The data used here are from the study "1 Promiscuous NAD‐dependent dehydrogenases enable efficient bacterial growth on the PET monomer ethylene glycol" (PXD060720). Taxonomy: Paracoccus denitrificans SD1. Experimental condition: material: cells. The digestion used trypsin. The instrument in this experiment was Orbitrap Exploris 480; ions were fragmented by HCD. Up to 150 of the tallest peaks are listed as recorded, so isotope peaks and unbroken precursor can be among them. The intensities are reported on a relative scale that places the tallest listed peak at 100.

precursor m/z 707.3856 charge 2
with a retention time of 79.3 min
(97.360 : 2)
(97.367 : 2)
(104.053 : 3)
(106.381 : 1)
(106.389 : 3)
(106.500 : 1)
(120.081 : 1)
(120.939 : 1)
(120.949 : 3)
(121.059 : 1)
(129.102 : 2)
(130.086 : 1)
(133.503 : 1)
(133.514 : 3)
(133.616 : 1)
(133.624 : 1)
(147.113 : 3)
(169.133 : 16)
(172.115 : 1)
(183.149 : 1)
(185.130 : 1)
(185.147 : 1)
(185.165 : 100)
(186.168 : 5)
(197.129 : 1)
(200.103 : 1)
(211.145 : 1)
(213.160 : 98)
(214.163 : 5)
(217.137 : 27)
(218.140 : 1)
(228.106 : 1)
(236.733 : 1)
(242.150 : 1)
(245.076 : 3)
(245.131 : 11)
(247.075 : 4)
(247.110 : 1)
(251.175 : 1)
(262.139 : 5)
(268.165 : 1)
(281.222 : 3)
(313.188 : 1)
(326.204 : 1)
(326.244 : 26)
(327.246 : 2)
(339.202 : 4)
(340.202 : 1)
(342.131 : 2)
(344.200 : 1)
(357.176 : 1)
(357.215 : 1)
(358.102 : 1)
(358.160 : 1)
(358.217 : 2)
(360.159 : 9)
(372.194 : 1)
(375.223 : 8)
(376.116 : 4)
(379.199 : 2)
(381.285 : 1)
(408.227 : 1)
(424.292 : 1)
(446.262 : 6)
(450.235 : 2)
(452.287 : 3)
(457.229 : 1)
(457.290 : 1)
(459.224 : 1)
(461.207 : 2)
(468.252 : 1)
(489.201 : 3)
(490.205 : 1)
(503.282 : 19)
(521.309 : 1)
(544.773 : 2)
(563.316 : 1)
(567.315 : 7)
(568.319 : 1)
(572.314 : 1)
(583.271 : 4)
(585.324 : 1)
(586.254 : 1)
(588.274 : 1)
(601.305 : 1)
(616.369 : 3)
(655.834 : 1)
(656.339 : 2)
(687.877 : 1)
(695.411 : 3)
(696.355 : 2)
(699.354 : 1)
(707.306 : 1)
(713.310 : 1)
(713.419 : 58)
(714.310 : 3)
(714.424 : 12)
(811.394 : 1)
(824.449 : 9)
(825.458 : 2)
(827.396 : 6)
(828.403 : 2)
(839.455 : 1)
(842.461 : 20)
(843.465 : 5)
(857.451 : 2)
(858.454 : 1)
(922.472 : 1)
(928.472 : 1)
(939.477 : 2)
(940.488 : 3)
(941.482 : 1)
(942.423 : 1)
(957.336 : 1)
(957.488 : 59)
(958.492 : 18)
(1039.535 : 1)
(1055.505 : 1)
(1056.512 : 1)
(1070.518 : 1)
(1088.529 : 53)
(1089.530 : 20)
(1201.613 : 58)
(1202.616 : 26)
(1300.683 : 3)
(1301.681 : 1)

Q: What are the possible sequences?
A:
1. LVLMDEPLGALDK (99%)

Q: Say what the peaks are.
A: a2 at 185.165 | b2 at 213.160 | y9 at 957.488 | y7 at 713.419 | y11 at 1201.613 | y10 at 1088.529 | int(LM-CO) at 217.137 | y11 iso1 at 1202.616 | b3 at 326.244 | y10 iso1 at 1089.530 | y8 at 842.461 | y5 at 503.282 | y9 iso1 at 958.492 | y7 iso1 at 714.424 | int(LM) at 245.131 | int(LMD) at 360.159 | y8-H2O at 824.449 | y3 at 375.223 | int(PLGALD) at 567.315 | y4 at 446.262 | a2 iso1 at 186.168 | y8 iso1 at 843.465 | b2 iso1 at 214.163 | y2 at 262.139 | int(MD) at 247.075 | int(MDE) at 376.116 | int(PLGA) at 339.202 | imm. M at 104.053 | int(PLGAL) at 452.287 | int(LMDE) at 489.201 | int(DE) at 245.076 | y1 at 147.113 | y12 at 1300.683 | y7-H2O at 695.411 | y6 at 616.369 | b3 iso1 at 327.246 | y9-H2O at 939.477 | int(DEP) at 342.131 | y1-H2O at 129.102 | y8-H2O iso1 at 825.458 | y10++ at 544.773 | b5 at 572.314 | int(LM-CO) iso1 at 218.140 | y10-H2O at 1070.518 | int(PL-CO) at 183.149 | y1-NH3 at 130.086 | int(LGA) at 242.150 | int(PLGALD) iso1 at 568.319 | y11++ at 601.305 | int(VLM) at 344.200 | int(VLMD) at 459.224 | int(PLG) at 268.165 | y7++ at 357.215 | y12 iso1 at 1301.681 | int(LMDE) iso1 at 490.205 | int(AL) at 185.130 | int(GALD) at 357.176 | int(PL) at 211.145 | int(PLGA) iso1 at 340.202

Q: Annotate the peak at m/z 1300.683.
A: At m/z 1300.683 the ion is y12, which denotes the last 12 residues (VLMDEPLGALDK), charge 1+.

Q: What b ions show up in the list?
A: b2, b3 and b5.

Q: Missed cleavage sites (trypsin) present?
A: No missed cleavages.